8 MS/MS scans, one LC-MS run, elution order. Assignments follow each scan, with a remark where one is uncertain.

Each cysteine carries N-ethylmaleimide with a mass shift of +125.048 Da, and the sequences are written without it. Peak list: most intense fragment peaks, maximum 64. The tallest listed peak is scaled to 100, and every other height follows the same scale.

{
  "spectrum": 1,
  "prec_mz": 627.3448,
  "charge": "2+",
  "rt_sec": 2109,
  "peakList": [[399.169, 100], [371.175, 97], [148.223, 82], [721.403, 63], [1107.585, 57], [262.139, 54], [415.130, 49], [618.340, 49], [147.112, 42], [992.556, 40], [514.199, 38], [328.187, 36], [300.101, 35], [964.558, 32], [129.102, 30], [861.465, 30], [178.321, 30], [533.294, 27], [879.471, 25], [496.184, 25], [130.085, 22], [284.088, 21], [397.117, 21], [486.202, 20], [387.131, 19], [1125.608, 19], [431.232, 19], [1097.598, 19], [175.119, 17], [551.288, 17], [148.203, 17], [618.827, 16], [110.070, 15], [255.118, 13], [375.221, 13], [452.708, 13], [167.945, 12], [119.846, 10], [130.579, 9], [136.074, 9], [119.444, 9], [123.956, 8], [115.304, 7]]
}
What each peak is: 129.10: y1-H2O, 130.09: y1-NH3, 147.11: y1, 262.14: y2, 375.22: y3, 431.23: b9-H2O++, 533.29: y5, 618.34: prec-H2O++, 618.83: prec-NH3++, 721.40: b7, 861.47: b9-H2O, 879.47: b9, 964.56: a10, 992.56: b10, 1097.60: y11, 1107.59: b11
Best match: RPAAPIDASIDK (0.90)
Modifications: none

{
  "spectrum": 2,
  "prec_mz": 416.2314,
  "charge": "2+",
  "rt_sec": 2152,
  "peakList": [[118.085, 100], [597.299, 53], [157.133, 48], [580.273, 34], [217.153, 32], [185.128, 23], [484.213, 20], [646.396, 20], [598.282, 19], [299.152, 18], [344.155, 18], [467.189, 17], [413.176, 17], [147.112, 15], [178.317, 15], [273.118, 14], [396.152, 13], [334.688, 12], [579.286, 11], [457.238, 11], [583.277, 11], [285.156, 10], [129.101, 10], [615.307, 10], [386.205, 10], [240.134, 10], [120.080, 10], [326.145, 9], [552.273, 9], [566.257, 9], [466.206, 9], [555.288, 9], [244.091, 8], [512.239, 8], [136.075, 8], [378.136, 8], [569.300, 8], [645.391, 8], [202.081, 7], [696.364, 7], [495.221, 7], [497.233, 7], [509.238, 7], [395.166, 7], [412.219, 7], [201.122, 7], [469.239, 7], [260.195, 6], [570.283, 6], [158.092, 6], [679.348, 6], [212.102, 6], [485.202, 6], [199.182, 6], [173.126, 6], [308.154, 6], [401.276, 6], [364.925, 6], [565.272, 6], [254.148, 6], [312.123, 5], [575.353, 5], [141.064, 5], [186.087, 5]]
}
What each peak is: 118.09: y1, 157.13: a2, 185.13: b2, 217.15: y2, 254.15: b3-H2O, 273.12: internal ASN, 344.16: internal ASNA, 386.21: b4, 457.24: b5, 497.23: b6-NH3, 597.30: b7-H2O, 598.28: b7-NH3, 615.31: b7, 696.36: b8-H2O
Best match: IASNAGTVV (0.75)

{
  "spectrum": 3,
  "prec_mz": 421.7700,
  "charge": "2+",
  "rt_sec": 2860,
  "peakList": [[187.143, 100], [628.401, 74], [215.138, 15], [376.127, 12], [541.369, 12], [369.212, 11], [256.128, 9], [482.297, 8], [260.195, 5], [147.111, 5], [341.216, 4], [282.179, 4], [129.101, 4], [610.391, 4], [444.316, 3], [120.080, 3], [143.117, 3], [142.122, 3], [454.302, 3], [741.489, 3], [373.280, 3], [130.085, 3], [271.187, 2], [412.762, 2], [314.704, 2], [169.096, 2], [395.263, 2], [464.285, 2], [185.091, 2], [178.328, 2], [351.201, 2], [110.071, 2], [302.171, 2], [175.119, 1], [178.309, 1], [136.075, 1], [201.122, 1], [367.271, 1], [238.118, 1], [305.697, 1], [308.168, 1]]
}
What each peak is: no ion series assigned
Best match: no confident match

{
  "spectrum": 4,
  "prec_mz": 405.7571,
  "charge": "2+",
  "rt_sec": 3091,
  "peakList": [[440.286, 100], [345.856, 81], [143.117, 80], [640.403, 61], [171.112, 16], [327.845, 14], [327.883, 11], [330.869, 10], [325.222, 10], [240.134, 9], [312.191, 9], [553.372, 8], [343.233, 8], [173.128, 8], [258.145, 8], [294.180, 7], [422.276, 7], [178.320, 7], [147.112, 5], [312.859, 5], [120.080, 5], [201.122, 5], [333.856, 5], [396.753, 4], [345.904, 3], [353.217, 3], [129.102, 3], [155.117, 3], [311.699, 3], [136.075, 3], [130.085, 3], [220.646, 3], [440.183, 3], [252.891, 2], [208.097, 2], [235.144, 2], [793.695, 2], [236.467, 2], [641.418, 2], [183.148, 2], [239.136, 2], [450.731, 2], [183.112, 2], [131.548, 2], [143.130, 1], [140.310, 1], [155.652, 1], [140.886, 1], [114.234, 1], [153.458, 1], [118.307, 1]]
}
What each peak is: 129.10: y1-H2O, 130.09: y1-NH3, 143.12: a2, 147.11: y1, 171.11: b2, 173.13: internal LS-CO, 183.11: internal LS-H2O, 201.12: internal LS, 220.65: y4++, 240.13: b3-H2O, 258.15: b3, 294.18: internal PPV, 311.70: y6-H2O++, 312.19: y6-NH3++, 325.22: y3-H2O, 343.23: y3, 353.22: b4-H2O, 396.75: prec-H2O++, 422.28: y4-H2O, 440.29: y4, 553.37: y5, 640.40: y6
Best match: GLSLPPVK (0.85)
Modifications: none

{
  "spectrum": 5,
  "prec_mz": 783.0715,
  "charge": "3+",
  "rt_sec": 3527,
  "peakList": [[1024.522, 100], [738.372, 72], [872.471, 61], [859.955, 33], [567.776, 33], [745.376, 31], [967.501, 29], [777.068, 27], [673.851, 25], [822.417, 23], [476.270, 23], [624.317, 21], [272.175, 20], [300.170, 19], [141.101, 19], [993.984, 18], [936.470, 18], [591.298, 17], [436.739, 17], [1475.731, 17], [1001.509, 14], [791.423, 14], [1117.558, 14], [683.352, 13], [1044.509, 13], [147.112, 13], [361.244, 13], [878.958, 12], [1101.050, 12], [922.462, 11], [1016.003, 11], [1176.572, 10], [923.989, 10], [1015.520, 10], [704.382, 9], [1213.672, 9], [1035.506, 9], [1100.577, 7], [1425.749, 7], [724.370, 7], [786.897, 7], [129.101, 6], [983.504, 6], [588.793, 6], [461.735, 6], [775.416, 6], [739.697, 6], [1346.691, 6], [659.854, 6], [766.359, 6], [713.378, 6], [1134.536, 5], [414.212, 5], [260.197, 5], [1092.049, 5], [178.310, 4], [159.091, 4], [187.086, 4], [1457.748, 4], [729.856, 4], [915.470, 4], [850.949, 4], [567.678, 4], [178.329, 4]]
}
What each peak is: 129.10: y1-H2O, 147.11: y1, 159.09: immonium W, 260.20: y2, 272.18: a2, 300.17: b2, 361.24: y3, 414.21: b3, 436.74: y8++, 461.74: b7++, 476.27: y4, 567.78: b9++, 591.30: y5, 624.32: b10++, 673.85: b11++, 683.35: y18+++, 704.38: y6, 713.38: y13++, 729.86: b12-NH3++, 738.37: b12++, 745.38: y19+++, 766.36: b6, 775.42: y7, 777.07: prec-H2O+++, 786.90: b13++, 791.42: y14++, 822.42: b14++, 850.95: y15-H2O++, 859.96: y15++, 872.47: y8, 878.96: b15++, 915.47: y16-NH3++, 922.46: b7, 923.99: y16++, 936.47: b16++, 967.50: y17++, 983.50: y9-H2O, 993.98: b17++, 1001.51: y9, 1015.52: y18-H2O++, 1016.00: y18-NH3++, 1024.52: y18++, 1035.51: b18-H2O++, 1044.51: b18++, 1092.05: b19-H2O++, 1100.58: y10, 1101.05: b19++, 1117.56: y19++, 1134.54: b9, 1213.67: y11, 1346.69: b11, 1425.75: y13, 1475.73: b12
Best match: LWNSQHRPDLVEPALDDTLK (0.99)
Modifications: none

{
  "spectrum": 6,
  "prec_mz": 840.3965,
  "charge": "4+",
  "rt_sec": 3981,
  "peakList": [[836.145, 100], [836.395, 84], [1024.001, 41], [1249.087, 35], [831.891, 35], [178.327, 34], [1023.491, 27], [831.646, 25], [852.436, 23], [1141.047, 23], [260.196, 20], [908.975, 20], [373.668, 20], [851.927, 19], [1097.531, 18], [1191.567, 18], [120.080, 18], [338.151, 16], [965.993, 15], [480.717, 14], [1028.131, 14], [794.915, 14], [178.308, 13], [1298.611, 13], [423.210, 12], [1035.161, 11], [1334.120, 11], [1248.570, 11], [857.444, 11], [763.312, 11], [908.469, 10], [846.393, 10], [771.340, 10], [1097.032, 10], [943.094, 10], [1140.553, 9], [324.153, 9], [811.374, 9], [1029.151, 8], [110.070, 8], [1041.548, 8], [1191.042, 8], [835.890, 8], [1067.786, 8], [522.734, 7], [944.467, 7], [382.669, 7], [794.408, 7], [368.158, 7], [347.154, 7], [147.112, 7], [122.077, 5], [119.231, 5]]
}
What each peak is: 110.07: immonium H, 120.08: immonium F, 147.11: y1, 260.20: y2, 338.15: b6-H2O++, 347.15: b6++, 368.16: b3-NH3, 373.67: b7-H2O++, 382.67: b7++, 423.21: b8-H2O++, 480.72: b9-H2O++, 763.31: b14-H2O++, 794.41: y13++, 835.89: prec-H2O++++, 836.15: prec-NH3++++, 836.40: prec-NH3++++ 13C, 846.39: b8-NH3, 851.93: y14++, 852.44: y14++ 13C, 857.44: y7, 908.47: y15++, 908.98: y15++ 13C, 944.47: y8, 965.99: y16++, 1023.49: y17++, 1024.00: y17++ 13C, 1041.55: y9, 1097.03: y18++, 1097.53: y18++ 13C, 1140.55: y19++, 1141.05: y19++ 13C, 1248.57: y21++
Best match: QQQNGHAVDTSFDDLDLNRYPSPTHFDIK (0.99)
Modifications: none

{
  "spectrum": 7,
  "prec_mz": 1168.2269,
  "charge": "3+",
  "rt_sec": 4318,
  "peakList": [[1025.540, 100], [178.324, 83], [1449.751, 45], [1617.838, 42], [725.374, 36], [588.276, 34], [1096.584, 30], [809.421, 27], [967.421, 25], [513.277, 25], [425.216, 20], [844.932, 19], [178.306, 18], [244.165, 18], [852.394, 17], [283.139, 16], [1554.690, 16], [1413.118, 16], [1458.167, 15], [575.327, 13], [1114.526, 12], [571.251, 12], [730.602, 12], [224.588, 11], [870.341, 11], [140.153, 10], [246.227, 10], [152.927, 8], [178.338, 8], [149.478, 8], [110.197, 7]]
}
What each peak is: 244.17: y2, 283.14: internal PGQ, 425.22: internal PGQAA, 513.28: y10++, 571.25: b6-NH3, 575.33: y5, 588.28: b6, 725.37: y15++, 809.42: y17++, 844.93: y18++, 1025.54: y10, 1096.58: y11, 1449.75: y15, 1554.69: b15, 1617.84: y17
Best match: NPYAAAPPMSNPLDDPYAPAPGQAAPPAANPYAPK (0.90)
Modifications: none

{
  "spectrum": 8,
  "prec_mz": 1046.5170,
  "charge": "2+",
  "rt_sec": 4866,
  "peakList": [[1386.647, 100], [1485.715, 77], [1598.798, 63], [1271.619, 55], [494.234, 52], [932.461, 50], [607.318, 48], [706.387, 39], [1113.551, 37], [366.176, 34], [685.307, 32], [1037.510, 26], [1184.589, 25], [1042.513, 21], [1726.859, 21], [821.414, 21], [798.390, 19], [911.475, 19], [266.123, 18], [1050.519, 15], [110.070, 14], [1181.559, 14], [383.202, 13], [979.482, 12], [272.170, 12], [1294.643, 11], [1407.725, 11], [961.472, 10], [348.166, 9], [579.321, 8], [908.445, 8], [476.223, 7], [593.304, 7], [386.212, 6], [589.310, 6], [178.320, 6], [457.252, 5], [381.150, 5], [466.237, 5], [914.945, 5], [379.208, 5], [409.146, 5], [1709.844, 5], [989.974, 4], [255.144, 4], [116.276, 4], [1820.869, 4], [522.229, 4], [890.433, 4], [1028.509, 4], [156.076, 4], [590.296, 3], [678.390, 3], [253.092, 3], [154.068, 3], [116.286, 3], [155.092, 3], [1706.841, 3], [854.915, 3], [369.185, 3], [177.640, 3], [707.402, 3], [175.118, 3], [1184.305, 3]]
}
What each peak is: 110.07: immonium H, 175.12: y1, 253.09: internal DH, 255.14: y2-NH3, 266.12: internal HQ, 272.17: y2, 348.17: b3-H2O, 366.18: b3, 369.19: y3-NH3, 379.21: internal HQL, 381.15: internal DHQ, 386.21: y3, 457.25: y4, 466.24: a4, 476.22: b4-H2O, 494.23: b4, 579.32: a5, 589.31: b5-H2O, 590.30: b5-NH3, 607.32: b5, 678.39: a6, 685.31: y5, 706.39: b6, 798.39: y6, 821.41: b7, 890.43: b8-H2O, 908.45: b8, 911.48: y7, 932.46: y16++, 961.47: b9-H2O, 979.48: b9, 989.97: y17++, 1037.51: prec-H2O++, 1042.51: y8, 1050.52: b10, 1113.55: y9, 1181.56: b11, 1184.59: y10, 1271.62: y11, 1294.64: b12, 1386.65: y12, 1407.73: b13, 1485.72: y13, 1598.80: y14, 1709.84: y15-NH3, 1726.86: y15, 1820.87: b16
Best match: LDHQLVDSAAMLICANPR (0.99)
Modifications: only the fixed ones

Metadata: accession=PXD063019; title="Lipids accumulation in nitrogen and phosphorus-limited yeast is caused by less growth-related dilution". The study's record names Yarrowia lipolytica and Rhodotorula toruloides. Sample details: strain: IFO0880; material: cells; method: label-free data-dependent acquisition, Orbitrap Fusion Lumos. The digesting enzyme was trypsin. The fragmentation method was HCD.